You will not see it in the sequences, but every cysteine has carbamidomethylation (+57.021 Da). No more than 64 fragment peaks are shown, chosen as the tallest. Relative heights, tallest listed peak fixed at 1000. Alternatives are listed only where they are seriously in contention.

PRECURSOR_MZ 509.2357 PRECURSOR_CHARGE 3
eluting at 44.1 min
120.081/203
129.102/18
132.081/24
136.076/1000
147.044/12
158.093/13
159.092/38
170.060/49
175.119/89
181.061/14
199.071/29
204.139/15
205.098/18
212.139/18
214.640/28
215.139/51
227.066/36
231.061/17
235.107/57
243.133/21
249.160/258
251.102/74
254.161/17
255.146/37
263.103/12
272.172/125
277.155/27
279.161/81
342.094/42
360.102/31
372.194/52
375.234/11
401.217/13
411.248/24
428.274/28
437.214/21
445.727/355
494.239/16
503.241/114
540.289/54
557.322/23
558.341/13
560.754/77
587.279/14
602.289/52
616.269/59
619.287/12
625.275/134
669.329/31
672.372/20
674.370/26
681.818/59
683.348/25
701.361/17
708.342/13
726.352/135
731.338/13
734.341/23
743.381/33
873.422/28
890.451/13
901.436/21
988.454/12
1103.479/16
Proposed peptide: YLEDDFGEERPR
Confidence in the match: confident
Modifications: none; Calculated mass: 1524.6845 Da; Precursor mass error: +0.5 ppm; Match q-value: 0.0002; From protein: ornithine decarboxylase (TDE_1109, Q73NP3); Protein positions: 247-258; Observed mass: 1524.685 Da; Order not shown by the fragments: G7-E8
Marked peaks:
120.081/203 immonium F
129.102/18 ?
132.081/24 ?
136.076/1000 immonium Y
147.044/12 ?
158.093/13 y1-NH3
159.092/38 ?
170.060/49 ?
175.119/89 y1
181.061/14 ?
199.071/29 ?
204.139/15 ?
205.098/18 internal FG
212.139/18 ?
214.640/28 y3^2
215.139/51 internal LE-CO
227.066/36 ?
231.061/17 internal DD
235.107/57 internal DF-CO
243.133/21 internal LE
249.160/258 a2
251.102/74 ?
254.161/17 y2-H2O
255.146/37 y2-NH3
263.103/12 internal DF
272.172/125 y2
277.155/27 b2
279.161/81 y4^2
342.094/42 internal EDD-H2O
360.102/31 internal EDD
372.194/52 y6^2
375.234/11 ?
401.217/13 ?
411.248/24 y3-NH3
428.274/28 y3
437.214/21 y7-NH3^2
445.727/355 y7^2
494.239/16 y8-H2O^2
503.241/114 y8^2
540.289/54 y4-NH3
557.322/23 ?
558.341/13 ?
560.754/77 y9^2
587.279/14 ?
602.289/52 ?
616.269/59 y10-H2O^2
619.287/12 ?
625.275/134 y10^2
669.329/31 y5-NH3
672.372/20 ?
674.370/26 ?
681.818/59 y11^2
683.348/25 ?
701.361/17 ?
708.342/13 ?
726.352/135 y6-NH3
731.338/13 ?
734.341/23 ?
743.381/33 y6
873.422/28 y7-NH3
890.451/13 y7
901.436/21 ?
988.454/12 y8-NH3
1103.479/16 y9-NH3

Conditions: Organism of origin: Treponema denticola ATCC 35405. Experimental condition: strain: ATCC 35405. Proteolytic enzyme: trypsin. Note that the instrument was Q Exactive.